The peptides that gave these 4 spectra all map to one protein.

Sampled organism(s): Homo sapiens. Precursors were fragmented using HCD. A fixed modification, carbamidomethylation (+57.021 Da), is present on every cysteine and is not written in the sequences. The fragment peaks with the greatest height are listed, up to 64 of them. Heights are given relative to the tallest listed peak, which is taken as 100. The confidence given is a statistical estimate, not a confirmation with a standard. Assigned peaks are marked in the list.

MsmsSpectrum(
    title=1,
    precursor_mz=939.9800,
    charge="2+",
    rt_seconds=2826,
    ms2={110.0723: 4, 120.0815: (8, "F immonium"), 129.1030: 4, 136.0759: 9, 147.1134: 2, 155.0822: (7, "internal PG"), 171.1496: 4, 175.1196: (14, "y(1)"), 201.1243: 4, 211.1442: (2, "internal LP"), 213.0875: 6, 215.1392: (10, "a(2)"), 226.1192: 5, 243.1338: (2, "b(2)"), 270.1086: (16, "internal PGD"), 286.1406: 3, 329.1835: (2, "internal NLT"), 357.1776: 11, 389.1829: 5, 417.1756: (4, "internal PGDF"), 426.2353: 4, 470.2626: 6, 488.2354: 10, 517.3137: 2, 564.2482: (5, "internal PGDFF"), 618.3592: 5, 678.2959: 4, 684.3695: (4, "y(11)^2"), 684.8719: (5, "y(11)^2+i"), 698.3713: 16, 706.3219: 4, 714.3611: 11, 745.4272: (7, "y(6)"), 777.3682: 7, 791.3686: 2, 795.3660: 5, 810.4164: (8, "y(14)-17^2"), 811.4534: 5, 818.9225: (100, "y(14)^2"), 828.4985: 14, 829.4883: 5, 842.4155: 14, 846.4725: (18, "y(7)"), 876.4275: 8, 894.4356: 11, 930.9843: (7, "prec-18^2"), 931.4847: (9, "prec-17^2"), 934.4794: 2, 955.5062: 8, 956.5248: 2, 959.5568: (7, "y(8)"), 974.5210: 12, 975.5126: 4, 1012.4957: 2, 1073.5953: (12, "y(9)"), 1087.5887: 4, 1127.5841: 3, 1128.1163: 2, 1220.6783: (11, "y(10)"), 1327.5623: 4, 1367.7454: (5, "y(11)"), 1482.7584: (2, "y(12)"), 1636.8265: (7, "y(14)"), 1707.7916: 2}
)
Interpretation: ELPGDFFNLTAEEIKR, very likely

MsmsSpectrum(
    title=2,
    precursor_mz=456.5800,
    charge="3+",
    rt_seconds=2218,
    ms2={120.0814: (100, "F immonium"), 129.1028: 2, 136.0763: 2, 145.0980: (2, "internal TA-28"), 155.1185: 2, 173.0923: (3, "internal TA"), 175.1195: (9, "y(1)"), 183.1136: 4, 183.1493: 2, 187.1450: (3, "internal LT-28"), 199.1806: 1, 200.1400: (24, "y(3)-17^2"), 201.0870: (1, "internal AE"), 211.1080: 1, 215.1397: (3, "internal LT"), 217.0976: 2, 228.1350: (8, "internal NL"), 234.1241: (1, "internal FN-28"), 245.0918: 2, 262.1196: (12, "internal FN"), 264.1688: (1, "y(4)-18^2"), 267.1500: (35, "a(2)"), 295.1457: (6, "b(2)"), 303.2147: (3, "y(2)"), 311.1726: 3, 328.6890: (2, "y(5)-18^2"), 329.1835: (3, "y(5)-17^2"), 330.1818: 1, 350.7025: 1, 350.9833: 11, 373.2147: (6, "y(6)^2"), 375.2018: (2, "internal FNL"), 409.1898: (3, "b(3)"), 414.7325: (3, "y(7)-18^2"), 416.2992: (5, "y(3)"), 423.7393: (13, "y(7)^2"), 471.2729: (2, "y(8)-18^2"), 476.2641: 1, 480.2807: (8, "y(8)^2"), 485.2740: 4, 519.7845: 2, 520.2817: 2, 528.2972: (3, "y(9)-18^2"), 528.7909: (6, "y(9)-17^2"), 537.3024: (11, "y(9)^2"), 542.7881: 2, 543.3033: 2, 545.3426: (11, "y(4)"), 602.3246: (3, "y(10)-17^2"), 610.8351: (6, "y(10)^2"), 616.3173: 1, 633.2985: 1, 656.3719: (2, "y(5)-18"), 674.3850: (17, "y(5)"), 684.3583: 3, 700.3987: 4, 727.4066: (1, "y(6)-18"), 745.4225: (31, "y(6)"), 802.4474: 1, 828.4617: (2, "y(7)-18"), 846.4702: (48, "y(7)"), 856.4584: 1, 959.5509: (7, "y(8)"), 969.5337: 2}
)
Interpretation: FFNLTAEEIKR, very likely

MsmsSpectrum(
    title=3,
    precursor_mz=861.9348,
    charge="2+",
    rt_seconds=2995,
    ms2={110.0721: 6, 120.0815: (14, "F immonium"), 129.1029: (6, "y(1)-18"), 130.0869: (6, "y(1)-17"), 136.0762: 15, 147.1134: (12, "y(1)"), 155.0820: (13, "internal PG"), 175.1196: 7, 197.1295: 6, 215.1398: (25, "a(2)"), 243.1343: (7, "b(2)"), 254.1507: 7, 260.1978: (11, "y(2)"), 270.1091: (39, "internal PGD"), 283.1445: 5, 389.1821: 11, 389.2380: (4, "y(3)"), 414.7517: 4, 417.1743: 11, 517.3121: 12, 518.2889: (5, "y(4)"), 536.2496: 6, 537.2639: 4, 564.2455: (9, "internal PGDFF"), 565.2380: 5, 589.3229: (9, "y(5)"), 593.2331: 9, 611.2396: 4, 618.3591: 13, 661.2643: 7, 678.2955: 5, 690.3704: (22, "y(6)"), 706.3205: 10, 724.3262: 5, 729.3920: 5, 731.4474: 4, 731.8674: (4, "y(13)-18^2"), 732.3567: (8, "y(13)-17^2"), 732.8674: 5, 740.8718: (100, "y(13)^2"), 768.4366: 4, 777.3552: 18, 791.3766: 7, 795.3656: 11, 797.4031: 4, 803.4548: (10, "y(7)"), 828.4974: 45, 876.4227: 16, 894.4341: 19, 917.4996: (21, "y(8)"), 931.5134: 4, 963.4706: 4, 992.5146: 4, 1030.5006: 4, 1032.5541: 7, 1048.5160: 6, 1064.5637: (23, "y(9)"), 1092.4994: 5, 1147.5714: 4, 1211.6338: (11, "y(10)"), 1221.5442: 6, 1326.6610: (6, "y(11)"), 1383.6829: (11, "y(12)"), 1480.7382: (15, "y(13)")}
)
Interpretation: ELPGDFFNLTAEEIK, near certain

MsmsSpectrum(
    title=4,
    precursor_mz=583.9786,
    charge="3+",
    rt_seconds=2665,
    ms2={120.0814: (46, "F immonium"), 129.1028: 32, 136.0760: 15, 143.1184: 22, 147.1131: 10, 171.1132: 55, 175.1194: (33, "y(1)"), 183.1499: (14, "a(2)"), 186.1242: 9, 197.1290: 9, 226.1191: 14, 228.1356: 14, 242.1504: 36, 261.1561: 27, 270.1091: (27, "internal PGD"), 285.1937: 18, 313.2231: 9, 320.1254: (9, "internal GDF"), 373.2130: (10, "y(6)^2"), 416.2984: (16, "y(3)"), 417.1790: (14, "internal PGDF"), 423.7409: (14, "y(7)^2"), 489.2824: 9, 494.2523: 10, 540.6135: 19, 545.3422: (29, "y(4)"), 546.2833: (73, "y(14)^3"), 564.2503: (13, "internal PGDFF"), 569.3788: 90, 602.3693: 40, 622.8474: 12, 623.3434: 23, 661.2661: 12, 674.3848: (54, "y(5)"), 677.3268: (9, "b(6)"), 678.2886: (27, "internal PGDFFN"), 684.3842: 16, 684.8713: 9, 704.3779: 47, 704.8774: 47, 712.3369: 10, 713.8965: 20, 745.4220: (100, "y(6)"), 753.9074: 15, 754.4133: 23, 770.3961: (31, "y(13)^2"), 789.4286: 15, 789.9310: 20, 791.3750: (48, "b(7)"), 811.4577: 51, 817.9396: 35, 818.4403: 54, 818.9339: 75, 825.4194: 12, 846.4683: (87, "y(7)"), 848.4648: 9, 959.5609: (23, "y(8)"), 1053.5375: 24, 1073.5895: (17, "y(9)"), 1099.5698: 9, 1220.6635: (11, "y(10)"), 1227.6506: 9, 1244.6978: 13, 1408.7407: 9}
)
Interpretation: LPGDFFNLTAEEIKR, near certain

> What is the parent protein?
UBX domain-containing protein 6 (UBXN6, Q9BZV1).

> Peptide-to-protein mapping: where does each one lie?
ELPGDFFNLTAEEIK (287-301), ELPGDFFNLTAEEIKR (287-302), LPGDFFNLTAEEIKR (288-302), FFNLTAEEIKR (292-302).

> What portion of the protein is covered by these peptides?
4% (16 of 441 residues).